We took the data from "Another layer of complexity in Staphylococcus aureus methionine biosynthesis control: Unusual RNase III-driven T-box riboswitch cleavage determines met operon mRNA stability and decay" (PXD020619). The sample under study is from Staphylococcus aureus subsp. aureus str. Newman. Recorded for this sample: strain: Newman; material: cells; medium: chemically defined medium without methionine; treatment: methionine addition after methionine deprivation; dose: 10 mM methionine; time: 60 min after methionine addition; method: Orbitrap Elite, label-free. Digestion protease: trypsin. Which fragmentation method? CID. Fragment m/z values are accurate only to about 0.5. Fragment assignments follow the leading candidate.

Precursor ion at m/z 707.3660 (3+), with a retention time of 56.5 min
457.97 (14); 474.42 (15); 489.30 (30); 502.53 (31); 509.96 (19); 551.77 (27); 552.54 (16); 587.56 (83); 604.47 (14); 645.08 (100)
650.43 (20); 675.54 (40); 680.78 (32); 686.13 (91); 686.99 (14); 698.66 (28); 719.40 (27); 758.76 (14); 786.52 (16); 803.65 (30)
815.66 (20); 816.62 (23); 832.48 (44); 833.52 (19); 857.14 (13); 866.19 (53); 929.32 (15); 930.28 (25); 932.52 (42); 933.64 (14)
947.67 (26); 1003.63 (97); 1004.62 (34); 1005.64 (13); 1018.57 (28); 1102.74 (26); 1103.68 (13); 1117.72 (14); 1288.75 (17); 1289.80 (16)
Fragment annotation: b8++ at 474.42, y4 at 489.30, y9++ at 502.53, b9++ at 509.96, y10++ at 551.77, y11++ at 587.56, y5 at 604.47, y12++ at 645.08, b12-H2O++ at 650.43, y6 at 675.54, b6 at 719.40, y7-NH3 at 786.52, y7 at 803.65, y15++ at 815.66, b15++ at 816.62, b7 at 832.48, b7 M+1 at 833.52, y16-H2O++ at 857.14, y16++ at 866.19, y17++ at 930.28, y8 at 932.52, y8 M+1 at 933.64, b8 at 947.67, y9 at 1003.63, y9 M+1 at 1004.62, b9 at 1018.57, y10 at 1102.74, y10 M+1 at 1103.68, b10 at 1117.72, y12 at 1288.75, y12 M+1 at 1289.80
Potential peptides:
- M[Oxidation]NKTDLIN[Deamidated]AVAEQADLTKK - 98%
Modifications: oxidation on M1 and deamidation on N8 | Chemical formula: C89H154N24O33S | Theoretical neutral mass: 2119.0831 Da | Matched intensity: 81% | Backbone bonds with an ion: 13 of 18 | Source protein: DNA-binding protein HU (hup, Q99U17) | Organism: Staphylococcus aureus | Precursor neutral mass: 2119.076 Da